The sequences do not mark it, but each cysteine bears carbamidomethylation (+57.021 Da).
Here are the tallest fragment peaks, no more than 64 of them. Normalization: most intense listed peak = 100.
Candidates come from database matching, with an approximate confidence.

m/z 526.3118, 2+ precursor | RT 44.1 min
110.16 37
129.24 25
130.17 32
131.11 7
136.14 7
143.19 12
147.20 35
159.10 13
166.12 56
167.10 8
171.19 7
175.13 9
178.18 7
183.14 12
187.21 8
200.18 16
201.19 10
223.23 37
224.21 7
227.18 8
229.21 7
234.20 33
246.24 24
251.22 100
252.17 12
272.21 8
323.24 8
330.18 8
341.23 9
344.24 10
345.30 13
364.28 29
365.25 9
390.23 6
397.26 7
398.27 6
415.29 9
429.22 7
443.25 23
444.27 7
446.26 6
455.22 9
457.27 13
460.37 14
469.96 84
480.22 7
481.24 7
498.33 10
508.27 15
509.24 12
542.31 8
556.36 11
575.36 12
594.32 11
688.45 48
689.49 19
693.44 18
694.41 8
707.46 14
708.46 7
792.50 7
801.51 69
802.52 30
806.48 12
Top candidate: IHILDDVVK (confidence 0.99)
PTMs: none
Theoretical neutral mass: 1050.6073 Da
Intensity explained: 58%
Cleavages seen: 8 of 8
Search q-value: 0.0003
Observed mass: 1050.609 Da
Peaks accounted for:
y1 +K: 147.20
y2 +V: 246.24
y3 +V: 345.30
y4 +D: 460.37
y5 +D: 575.36
y6 +L: 688.45
y7 +I: 801.51
y8++ +H: 469.96
b2 +IH: 251.22
b3 +I: 364.28
b6 +LDD: 707.46
b7 +V: 806.48
y1-H2O: 129.24
y1-NH3: 130.17
y2-NH3: 229.21
a2: 223.23
imm H: 110.16
b3 iso1: 365.25
y6 iso1: 689.49
b6 iso1: 708.46
y7 iso1: 802.52

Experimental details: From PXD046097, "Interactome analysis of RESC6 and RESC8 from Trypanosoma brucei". Species sampled: Trypanosoma brucei. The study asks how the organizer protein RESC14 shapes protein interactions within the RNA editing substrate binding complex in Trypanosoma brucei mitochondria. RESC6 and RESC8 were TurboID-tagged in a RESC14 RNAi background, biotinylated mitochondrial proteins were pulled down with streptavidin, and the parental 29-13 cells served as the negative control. Sample conditions: strain: procyclic form 29-13; material: mitochondrial extract; extract: streptavidin pulldown of biotinylated proteins; genotype: RESC6-TurboID, RESC14 RNAi. The protease here was trypsin. Spectra were acquired by HCD fragmentation; the instrument was Orbitrap Fusion Lumos. Fragment tolerance: 0.5 m/z.